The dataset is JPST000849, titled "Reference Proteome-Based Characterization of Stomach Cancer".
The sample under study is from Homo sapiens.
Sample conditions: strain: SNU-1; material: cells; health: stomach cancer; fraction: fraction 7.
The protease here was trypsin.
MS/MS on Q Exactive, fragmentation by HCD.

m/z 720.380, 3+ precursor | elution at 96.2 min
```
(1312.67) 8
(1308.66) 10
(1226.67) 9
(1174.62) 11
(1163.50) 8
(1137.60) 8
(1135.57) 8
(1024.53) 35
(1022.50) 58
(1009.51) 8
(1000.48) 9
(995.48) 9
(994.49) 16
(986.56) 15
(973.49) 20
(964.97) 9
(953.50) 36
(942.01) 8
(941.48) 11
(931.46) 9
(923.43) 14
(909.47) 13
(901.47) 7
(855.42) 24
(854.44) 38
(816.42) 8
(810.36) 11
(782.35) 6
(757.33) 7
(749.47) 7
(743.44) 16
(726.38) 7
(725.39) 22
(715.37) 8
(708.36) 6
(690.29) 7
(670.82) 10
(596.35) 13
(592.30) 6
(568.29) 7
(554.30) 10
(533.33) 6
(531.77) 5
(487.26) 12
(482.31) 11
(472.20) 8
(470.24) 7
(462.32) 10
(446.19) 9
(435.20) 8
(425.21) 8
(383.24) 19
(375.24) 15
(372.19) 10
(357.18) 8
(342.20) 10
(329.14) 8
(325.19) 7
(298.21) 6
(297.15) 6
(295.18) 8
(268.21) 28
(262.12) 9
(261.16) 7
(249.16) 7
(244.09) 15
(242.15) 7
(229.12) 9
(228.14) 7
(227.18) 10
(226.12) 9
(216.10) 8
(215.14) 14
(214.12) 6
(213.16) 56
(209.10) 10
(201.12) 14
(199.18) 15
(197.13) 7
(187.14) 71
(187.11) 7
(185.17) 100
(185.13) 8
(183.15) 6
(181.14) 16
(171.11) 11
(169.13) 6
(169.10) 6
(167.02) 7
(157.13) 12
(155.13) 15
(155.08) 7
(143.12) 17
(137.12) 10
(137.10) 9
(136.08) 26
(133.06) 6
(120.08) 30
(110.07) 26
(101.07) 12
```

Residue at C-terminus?
It is lysine (K).

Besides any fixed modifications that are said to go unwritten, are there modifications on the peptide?
Yes, the peptide is modified: a heavy SILAC label on K19.

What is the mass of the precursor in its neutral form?
In daltons, 2158.118, from (m/z − 1.00728) × 3.

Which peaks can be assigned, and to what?
y1 (155.13), y2 (268.21), y3 (383.24), y4 (482.31), y5 (596.35), y6 (725.39), y7 (854.44), y8 (953.50), y9 (1024.53), y14²⁺ (816.42), y16²⁺ (909.47), b2 (213.16), b3 (342.20), b9 (1022.50), b10 (1135.57), b10²⁺ (568.29), y1-H2O (137.12), y6-NH3 (708.36), y17-H2O²⁺ (964.97), b18-NH3²⁺ (994.49), a2 (185.17), NVD internal (329.14), VEEN internal (472.20), immonium H (110.07)

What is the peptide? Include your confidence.
VIEVSHWGNIAVEENVDLK(+8) (firm)

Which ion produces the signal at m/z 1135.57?
The identity of the m/z 1135.57 peak is b10: the first 10 residues (VIEVSHWGNI), charge 1+.

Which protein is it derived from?
Dolichyl-diphosphooligosaccharide--protein glycosyltransferase subunit 1 (RPN1, P04843), residues 233 to 251.

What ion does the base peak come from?
It is a2 at m/z 185.17: the first 2 residues (VI), charge 1+, minus CO.